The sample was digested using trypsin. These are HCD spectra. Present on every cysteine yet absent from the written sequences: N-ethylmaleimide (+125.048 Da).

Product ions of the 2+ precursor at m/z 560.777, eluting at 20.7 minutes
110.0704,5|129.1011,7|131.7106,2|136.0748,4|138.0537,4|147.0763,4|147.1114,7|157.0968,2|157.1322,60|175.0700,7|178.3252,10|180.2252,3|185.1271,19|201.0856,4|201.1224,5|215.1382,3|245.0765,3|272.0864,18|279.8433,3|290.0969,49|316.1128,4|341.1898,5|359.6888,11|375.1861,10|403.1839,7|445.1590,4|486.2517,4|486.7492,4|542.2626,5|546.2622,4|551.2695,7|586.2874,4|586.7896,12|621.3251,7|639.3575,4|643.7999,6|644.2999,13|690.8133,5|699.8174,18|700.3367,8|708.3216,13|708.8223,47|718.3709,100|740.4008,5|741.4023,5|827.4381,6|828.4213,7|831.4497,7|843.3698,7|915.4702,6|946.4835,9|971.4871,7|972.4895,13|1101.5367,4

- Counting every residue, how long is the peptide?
  11 residues long.

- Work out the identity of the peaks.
  718.3709 y_7; 290.0969 b_3; 272.0864 b_3-H2O; 359.6888 y_7 2+; 375.1861 a_4; 946.4835 y_9; 831.4497 y_8; 403.1839 b_4; 175.0700 b_2; 621.3251 y_6; 147.1114 y_1; 129.1011 y_1-H2O; 147.0763 a_2

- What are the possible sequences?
    SSDLPTSASQK | 99%

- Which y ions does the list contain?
  y1, y6, y7, y8 and y9.